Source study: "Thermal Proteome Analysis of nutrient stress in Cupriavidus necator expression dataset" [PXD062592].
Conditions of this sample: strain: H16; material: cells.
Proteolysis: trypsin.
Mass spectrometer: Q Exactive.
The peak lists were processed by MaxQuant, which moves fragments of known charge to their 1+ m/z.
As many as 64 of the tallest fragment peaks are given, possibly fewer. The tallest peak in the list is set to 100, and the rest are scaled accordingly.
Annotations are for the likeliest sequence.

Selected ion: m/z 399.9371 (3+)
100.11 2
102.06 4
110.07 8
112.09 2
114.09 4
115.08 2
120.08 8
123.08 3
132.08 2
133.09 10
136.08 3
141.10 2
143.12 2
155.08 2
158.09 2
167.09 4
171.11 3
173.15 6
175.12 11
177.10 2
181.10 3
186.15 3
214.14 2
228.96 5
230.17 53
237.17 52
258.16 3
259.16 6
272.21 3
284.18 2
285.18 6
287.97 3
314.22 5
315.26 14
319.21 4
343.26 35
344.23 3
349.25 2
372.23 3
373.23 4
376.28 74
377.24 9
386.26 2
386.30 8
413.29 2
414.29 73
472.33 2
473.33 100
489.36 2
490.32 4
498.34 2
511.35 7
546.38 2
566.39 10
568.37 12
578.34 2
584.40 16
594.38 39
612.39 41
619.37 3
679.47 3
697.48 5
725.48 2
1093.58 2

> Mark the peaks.
y1 at 376.28, y2 at 473.33, y2 2+ at 237.17, b1 at 343.26, b2 at 414.29, b3 at 511.35, b4 at 612.39, b5 at 725.48, b4-H2O at 594.38, a1 at 315.26, a2 at 386.30, a4 at 584.40, a5 at 697.48, whole tag at 230.17

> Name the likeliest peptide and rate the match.
[+229.1629]-LAPTLPK[+229.1629]
ID confidence: 99%
Next best: none

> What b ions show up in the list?
b1, b2, b3, b4 and b5.

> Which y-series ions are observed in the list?
y1 and y2.

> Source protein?
Tryptophan synthase beta chain (trpB, Q0K8H5), residues 364 to 370.

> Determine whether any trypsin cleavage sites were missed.
None.